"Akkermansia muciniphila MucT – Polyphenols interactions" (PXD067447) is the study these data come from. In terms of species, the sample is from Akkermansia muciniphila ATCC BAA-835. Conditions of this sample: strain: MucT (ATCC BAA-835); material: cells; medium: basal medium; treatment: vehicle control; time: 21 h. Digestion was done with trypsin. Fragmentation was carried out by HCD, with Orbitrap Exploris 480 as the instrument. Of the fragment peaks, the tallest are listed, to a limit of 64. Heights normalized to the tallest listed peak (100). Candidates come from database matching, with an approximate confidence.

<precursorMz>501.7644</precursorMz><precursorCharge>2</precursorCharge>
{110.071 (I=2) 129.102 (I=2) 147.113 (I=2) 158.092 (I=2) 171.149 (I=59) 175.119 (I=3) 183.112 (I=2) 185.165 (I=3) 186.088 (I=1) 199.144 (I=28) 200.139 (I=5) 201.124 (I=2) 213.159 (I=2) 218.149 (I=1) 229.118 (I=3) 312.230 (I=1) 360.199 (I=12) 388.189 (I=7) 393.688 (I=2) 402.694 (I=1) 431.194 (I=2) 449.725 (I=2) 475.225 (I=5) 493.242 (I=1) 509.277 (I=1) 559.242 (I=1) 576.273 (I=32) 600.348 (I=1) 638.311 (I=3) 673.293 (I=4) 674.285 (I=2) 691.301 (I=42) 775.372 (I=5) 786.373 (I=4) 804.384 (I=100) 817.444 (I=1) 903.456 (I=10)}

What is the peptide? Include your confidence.
VVLDTDNAR
Confidence in the match: 0.99

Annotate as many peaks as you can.
158.09 → y1-NH3
171.15 → a2
175.12 → y1
185.17 → internal VL-CO
186.09 → internal NA
199.14 → b2
201.12 → internal LD-CO
213.16 → internal VL
229.12 → internal LD
312.23 → b3
360.20 → y3
393.69 → y7-H2O 2+
402.69 → y7 2+
475.23 → y4
559.24 → y5-NH3
576.27 → y5
673.29 → y6-H2O
691.30 → y6
786.37 → y7-H2O
804.38 → y7
903.46 → y8

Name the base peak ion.
The peak at m/z 804.384 is assigned to y7, which represents the last 7 residues (LDTDNAR), charge 1+.

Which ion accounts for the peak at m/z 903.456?
The signal at m/z 903.456 corresponds to y8, namely the last 8 residues (VLDTDNAR), charge 1+.